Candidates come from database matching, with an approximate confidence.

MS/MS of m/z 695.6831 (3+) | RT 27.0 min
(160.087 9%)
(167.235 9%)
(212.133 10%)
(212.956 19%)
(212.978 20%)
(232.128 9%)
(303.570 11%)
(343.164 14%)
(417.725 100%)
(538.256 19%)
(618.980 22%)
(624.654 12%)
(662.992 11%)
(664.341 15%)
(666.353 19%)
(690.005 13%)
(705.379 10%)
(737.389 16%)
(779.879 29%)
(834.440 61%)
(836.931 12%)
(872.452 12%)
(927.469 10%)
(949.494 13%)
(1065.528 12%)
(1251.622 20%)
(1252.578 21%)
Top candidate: VDQALHTQTAADPAKEYAR
ID confidence: fairly high, 90%
Elemental formula: C89H141N27O31
Calculated monoisotopic mass: 2084.0287 Da
Matched intensity: 56%
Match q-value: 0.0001
Protein match: Thimet oligopeptidase (THOP1, Q1JPJ8)
Neutral mass: 2084.027 Da
Order not shown by the fragments: V1-Q3, A4-L5, T7-A10, A11-D12, E16-R19
Matched peaks: 343.164: b3, 417.725: y7++, 538.256: y4, 664.341: b6, 666.353: y5, 690.005: parent-NH3+++, 737.389: y6, 779.879: y14++, 834.440: y7, 1065.528: b10

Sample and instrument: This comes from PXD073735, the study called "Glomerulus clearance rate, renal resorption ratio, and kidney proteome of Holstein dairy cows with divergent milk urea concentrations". organism=Bos taurus. Conditions of this sample: strain: German Holstein; material: kidney cortex and medulla; medium: total mixed ration, 15% crude protein. Proteolysis: trypsin. Tandem mass spectra were obtained on Q Exactive HF.